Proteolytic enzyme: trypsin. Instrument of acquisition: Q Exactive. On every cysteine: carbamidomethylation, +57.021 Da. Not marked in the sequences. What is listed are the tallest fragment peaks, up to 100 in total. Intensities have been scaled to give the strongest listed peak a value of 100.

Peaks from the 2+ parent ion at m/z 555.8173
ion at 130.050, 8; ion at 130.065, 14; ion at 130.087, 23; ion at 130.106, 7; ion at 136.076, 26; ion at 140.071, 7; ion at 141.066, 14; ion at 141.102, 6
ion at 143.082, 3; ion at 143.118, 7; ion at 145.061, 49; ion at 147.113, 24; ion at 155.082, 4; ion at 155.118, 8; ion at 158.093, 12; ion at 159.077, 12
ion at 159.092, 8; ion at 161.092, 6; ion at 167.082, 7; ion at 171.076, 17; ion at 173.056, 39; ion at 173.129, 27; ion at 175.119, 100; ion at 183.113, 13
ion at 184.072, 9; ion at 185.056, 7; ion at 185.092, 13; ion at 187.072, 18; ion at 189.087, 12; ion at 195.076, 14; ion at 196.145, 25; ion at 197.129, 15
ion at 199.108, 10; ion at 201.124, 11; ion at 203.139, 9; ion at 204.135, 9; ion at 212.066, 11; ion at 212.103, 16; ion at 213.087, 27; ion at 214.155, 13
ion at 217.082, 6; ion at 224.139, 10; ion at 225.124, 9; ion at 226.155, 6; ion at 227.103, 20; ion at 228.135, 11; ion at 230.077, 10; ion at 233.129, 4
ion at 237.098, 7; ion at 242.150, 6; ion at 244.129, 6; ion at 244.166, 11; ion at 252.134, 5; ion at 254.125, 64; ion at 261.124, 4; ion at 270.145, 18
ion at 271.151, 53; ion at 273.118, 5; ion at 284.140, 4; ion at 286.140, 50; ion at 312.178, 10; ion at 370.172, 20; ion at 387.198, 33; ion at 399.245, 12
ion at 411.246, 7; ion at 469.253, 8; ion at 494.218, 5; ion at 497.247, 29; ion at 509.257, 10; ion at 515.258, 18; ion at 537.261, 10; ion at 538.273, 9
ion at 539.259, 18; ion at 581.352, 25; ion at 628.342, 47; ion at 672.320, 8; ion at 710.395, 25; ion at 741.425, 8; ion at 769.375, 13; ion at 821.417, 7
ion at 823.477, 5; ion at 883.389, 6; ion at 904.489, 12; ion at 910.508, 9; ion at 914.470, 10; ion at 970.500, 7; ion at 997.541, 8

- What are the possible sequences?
  - LSSLEGLVHR 0.99

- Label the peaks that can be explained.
  158.093 = y1-NH3 | 173.129 = a2 | 175.119 = y1 | 183.113 = b2-H2O | 201.124 = b2 | 270.145 = b3-H2O | 312.178 = y2 | 411.246 = y3 | 581.352 = y5 | 710.395 = y6 | 823.477 = y7 | 910.508 = y8 | 997.541 = y9

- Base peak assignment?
  At m/z 175.119 the ion is y1, which denotes the last residue (R), charge 1+.

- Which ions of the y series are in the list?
  y1, y2, y3, y5, y6, y7, y8 and y9.

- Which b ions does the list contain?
  b2.

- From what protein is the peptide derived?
  Myocilin (MYOC, F6QKR7), residues 78 to 87.